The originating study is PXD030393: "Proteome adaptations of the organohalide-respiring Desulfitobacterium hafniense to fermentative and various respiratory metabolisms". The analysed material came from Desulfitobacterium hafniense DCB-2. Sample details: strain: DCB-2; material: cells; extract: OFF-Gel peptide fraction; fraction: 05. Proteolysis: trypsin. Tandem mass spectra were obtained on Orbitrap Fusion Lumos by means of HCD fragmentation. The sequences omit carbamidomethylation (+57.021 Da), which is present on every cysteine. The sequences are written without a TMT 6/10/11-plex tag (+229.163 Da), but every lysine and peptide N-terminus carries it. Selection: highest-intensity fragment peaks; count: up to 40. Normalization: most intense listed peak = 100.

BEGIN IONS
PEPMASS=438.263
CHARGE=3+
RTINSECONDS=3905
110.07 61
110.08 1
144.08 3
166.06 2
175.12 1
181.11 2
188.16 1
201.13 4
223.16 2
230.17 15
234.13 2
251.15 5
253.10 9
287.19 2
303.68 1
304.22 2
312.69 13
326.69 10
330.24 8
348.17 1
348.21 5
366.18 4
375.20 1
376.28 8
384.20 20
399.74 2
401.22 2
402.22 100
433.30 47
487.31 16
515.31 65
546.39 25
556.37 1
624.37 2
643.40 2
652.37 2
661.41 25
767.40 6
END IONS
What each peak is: y1 +K at 376.28; y2 +G at 433.30; y3 +I at 546.39; y4 +D at 661.41; y5²⁺ +H at 399.74; b1 +G at 287.19; b2 +D at 402.22; b3 +I at 515.31; b4 +H at 652.37; b4²⁺ at 326.69; b5 +D at 767.40; b5²⁺ at 384.20; y4-H2O at 643.40; b5-H2O²⁺ at 375.20; a3 at 487.31; a4 at 624.37; int(IH-CO) at 223.16; int(IH) at 251.15; int(HD) at 253.10; int(DIH) at 366.18; imm H at 110.07; tag ion at 230.17
Sequence: GDIHDIGK
Estimated probability: 45%
Not ruled out: GDIHDLGK [30%]; GDLHDIGK [20%]
The I/L forms fit the peaks equally well.
Observed mass: 1311.767 Da